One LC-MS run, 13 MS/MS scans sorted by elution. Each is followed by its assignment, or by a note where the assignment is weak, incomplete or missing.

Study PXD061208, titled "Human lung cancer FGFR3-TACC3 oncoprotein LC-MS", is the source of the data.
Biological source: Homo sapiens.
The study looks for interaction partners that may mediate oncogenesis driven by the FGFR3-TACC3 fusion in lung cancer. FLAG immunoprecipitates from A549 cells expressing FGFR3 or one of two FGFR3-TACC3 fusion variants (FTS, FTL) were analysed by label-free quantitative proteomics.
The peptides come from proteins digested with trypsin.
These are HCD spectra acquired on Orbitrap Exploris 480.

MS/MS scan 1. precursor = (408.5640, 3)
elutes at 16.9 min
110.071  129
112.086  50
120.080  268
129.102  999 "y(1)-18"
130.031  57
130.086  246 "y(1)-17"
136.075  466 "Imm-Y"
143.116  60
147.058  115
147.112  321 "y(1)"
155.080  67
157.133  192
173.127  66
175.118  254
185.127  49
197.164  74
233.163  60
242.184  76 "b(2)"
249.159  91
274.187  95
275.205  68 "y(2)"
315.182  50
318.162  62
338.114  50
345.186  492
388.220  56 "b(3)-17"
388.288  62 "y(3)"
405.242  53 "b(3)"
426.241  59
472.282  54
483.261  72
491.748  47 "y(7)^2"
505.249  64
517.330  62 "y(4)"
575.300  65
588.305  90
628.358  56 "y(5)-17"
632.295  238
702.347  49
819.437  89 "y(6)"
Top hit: KLYC[+71.0371]QELKK
Reliability: 0.90

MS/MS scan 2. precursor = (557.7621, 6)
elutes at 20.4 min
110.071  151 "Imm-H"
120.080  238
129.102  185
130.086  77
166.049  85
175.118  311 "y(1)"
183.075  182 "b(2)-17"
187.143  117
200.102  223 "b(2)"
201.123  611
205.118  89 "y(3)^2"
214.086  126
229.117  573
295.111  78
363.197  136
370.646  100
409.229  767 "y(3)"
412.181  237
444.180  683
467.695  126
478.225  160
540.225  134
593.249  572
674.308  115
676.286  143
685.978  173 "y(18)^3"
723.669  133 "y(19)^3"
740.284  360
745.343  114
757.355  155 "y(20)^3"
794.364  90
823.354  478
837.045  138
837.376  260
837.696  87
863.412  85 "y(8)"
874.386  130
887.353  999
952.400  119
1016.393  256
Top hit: AQTTREEGAQTLEEDRAQTPHEDGGPQPHR
Reliability: 0.60
Lower-ranked matches: another sequence or form (confidence 0.40)
Probable second peptide in the scan: VEFM[+15.9949]DDTSR/2 at m/z 558.24, with b(2) 229.117, y(3) 363.197, y(4) 478.225, y(5) 593.249, y(6) 740.284, y(7) 887.353, y(8) 1016.393

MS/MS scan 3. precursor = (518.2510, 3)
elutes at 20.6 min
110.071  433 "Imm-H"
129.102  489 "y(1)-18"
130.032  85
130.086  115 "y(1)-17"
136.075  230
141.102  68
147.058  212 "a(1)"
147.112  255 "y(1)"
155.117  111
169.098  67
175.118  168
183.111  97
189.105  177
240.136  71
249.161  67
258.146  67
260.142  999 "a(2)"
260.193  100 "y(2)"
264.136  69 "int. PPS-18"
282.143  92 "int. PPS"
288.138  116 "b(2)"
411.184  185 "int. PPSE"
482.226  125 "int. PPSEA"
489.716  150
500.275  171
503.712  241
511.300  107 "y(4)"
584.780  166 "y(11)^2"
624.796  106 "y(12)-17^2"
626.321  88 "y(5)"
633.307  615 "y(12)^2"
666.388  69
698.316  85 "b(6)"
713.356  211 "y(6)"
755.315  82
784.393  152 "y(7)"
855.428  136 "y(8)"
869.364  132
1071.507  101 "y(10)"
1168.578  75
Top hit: C[+71.0371]LPPSEAASDNHLK
Reliability: 0.90

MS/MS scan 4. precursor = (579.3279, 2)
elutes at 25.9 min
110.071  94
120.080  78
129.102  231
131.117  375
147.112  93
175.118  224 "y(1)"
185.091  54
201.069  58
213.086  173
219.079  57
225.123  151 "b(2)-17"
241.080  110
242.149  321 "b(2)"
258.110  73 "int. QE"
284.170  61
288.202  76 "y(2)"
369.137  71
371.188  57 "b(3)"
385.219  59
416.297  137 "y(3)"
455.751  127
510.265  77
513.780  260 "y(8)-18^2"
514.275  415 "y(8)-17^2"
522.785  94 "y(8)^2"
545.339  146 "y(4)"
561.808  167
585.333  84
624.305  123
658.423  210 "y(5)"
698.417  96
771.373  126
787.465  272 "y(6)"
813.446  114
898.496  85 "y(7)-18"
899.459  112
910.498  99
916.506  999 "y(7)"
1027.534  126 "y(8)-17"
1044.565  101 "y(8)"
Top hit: LQEELEKLR
Reliability: 0.95

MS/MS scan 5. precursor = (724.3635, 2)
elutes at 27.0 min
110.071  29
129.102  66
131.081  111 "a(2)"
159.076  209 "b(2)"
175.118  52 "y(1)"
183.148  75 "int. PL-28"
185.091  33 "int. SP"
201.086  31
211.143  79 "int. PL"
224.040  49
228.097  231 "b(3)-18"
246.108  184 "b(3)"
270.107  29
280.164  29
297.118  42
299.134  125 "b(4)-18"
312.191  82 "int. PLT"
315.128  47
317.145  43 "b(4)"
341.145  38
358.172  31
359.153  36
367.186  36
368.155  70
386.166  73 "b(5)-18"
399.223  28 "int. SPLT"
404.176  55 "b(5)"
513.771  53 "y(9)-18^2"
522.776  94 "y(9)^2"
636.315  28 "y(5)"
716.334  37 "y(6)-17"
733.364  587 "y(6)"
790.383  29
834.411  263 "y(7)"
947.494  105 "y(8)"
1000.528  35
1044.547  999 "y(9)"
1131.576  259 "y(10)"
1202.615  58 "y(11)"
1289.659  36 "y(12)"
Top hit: SASASPLTPC[+71.0371]SVTR
Reliability: 0.90

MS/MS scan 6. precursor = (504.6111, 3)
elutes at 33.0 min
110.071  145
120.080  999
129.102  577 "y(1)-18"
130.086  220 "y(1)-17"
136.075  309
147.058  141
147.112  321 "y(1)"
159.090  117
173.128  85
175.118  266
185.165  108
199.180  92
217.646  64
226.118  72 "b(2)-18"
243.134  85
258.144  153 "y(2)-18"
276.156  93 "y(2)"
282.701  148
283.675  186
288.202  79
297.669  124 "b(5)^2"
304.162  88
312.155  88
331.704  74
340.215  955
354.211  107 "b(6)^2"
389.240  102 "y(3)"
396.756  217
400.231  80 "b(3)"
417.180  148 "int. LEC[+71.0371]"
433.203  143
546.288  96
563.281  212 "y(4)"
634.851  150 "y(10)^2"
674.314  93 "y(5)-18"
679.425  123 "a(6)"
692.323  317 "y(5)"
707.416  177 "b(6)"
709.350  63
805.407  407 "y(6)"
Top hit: DKRPPILEC[+71.0371]LEK
Reliability: 0.90

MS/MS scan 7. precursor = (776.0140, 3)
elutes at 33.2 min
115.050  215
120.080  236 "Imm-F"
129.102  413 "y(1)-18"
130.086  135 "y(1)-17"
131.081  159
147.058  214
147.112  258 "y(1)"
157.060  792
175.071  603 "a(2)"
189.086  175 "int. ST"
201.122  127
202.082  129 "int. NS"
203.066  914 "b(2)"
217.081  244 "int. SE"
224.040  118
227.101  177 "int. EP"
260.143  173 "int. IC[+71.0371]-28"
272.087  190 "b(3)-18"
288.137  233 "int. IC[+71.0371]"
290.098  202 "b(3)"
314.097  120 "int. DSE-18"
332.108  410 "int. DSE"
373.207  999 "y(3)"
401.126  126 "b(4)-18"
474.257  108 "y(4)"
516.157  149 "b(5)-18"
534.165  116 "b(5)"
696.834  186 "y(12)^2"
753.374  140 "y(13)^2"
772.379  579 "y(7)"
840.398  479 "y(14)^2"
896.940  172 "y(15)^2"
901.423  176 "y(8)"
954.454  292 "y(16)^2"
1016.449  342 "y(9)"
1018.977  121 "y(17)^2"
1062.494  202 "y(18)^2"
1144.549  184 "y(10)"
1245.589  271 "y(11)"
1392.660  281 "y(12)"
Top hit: SDSEDIC[+71.0371]LFTKDEPNSTPEK
Reliability: 0.90

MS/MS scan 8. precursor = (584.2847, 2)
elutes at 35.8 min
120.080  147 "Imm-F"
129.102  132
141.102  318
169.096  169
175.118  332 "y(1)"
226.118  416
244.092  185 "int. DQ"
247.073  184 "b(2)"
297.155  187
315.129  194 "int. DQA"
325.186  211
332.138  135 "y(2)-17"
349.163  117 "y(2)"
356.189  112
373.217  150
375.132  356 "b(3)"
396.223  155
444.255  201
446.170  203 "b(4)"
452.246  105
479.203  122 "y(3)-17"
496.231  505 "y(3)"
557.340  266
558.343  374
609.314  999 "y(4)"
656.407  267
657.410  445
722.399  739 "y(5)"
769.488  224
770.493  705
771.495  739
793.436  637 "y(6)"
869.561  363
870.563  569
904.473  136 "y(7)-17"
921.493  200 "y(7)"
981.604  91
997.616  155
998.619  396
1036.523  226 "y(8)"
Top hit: MDQAIIFC[+71.0371]R
Reliability: 0.90
Probable second peptide in the scan: APQVLVLAPTR/2 at m/z 582.86, with b(2) 169.096, b(3) 297.155, y(3) 373.217, b(4) 396.223, y(4) 444.255, y(5) 557.340, y(6) 656.407, y(7) 769.488

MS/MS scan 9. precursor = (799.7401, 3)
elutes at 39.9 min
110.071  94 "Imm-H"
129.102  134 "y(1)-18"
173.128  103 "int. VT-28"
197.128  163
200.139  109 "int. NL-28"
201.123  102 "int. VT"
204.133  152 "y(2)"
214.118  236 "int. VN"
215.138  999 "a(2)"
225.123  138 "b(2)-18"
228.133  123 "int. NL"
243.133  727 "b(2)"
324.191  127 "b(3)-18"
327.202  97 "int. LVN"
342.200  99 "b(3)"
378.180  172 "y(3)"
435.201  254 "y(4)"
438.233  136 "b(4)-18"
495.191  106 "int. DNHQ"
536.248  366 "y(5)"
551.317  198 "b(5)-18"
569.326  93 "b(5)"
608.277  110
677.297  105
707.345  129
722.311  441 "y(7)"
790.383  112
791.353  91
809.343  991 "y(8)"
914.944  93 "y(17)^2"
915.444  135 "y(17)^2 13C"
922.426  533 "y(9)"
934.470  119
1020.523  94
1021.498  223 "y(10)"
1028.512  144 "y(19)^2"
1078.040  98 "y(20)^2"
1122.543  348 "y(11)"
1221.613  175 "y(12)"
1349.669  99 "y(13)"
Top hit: ELVNLIDNHQVTVISGETGC[+71.0371]GK
Reliability: 0.90

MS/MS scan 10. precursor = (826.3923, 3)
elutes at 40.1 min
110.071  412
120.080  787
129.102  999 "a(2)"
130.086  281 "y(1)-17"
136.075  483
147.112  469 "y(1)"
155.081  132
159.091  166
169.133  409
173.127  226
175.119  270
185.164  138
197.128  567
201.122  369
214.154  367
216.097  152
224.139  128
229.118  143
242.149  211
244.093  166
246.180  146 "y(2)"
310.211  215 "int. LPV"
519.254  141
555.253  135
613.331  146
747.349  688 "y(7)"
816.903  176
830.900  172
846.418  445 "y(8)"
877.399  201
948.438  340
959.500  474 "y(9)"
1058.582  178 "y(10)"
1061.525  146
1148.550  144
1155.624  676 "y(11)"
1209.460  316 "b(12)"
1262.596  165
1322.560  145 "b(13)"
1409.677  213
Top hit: VGSSSSESC[+71.0371]AQDLPVLVGEEGEVK
Reliability: 0.90

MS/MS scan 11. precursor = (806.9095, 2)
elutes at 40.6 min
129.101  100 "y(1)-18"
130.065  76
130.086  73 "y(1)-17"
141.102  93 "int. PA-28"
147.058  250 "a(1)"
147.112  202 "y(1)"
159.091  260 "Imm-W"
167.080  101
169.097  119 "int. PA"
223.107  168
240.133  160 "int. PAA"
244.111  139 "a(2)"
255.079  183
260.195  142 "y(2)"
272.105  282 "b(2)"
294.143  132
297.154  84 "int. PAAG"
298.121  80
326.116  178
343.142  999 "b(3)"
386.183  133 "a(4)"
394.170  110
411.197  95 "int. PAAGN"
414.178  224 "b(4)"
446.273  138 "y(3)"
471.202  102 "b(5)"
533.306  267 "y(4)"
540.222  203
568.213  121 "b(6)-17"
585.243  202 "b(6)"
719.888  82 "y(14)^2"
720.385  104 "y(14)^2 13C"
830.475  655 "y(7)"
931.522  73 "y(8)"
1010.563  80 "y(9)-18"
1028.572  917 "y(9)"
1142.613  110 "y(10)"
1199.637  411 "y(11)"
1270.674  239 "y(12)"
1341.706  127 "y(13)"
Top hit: C[+71.0371]PAAGNPTPSISWLK
Reliability: 0.90

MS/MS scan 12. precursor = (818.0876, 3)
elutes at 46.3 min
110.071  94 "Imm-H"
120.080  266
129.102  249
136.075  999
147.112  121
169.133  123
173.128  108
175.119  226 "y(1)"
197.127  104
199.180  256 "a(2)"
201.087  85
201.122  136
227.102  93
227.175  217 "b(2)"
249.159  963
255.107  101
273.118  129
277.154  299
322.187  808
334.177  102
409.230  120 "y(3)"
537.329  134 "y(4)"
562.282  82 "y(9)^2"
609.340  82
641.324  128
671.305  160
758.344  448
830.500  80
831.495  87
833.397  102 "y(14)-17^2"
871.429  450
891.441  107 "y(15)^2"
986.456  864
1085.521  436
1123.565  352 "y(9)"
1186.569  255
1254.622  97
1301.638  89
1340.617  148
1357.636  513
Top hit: LLAEMLVQATQMPC[+71.0371]SLDKPHR
Reliability: 0.90
Probable second peptide in the scan: YLGNTVDLSSFDFR/2 at m/z 817.39, with b(2) 277.154, y(2) 322.187, b(3) 334.177, y(6) 758.344, y(7) 871.429, y(8) 986.456, y(9) 1085.521, y(10) 1186.569, y(12) 1357.636

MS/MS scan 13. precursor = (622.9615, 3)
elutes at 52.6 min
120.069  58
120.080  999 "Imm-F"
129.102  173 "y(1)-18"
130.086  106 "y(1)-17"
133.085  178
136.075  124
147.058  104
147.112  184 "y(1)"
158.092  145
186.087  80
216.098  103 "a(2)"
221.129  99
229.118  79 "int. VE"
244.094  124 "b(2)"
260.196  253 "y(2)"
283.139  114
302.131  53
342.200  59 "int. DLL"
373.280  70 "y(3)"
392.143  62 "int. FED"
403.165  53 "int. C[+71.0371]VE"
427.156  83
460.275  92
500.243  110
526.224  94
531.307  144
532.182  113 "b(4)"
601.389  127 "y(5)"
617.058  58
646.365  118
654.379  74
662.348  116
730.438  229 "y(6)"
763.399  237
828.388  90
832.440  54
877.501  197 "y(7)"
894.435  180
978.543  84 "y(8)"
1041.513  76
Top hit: NENC[+71.0371]VEETFEDLLLK
Reliability: 0.90